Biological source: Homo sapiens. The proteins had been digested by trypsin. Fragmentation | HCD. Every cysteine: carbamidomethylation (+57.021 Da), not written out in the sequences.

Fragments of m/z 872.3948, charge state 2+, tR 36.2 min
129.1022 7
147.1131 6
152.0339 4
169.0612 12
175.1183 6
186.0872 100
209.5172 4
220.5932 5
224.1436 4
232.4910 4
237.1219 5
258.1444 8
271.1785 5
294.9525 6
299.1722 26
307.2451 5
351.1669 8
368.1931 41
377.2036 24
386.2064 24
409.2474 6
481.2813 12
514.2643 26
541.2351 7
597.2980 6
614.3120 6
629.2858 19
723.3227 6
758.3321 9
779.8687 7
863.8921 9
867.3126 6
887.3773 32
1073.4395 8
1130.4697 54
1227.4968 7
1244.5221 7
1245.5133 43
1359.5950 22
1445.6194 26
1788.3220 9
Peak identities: 147.1131 y1, 377.2036 y3, 514.2643 y4, 629.2858 y5, 758.3321 y6, 887.3773 y7, 1073.4395 y8, 1130.4697 y9, 1245.5133 y10, 1445.6194 y12, 723.3227 y12^2, 779.8687 y13^2, 186.0872 b2, 299.1722 b3, 386.2064 b4, 614.3120 b6, 129.1022 y1-H2O, 258.1444 y2-H2O, 1227.4968 y10-H2O, 169.0612 b2-NH3, 368.1931 b4-H2O, 481.2813 b5-H2O, 597.2980 b6-NH3, 271.1785 a3, 863.8921 precursor-NH3^2
Match: ANISLDGWEEN(+0.98)HTEK
Assignment confidence: high
Modified residues: deamidation on N11 | Precursor error: +0.2 ppm | Taxon: Homo sapiens